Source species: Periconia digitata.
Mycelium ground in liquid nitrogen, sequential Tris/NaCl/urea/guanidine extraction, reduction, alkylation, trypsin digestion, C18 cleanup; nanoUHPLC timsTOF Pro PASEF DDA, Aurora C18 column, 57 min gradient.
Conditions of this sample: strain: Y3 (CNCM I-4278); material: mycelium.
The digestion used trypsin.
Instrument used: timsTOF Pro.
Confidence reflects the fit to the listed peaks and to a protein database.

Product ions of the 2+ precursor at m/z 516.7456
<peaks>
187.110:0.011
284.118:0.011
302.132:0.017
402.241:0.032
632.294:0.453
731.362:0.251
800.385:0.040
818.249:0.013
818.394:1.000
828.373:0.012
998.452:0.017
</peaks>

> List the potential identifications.
DVSVDDVQR (0.99)

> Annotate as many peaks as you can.
284.118 = b3-H2O, 302.132 = b3, 402.241 = y3, 632.294 = y5, 731.362 = y6, 800.385 = y7-H2O, 818.394 = y7

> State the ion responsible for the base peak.
Ion y7 is the peak at m/z 818.394: the last 7 residues (SVDDVQR), charge 1+.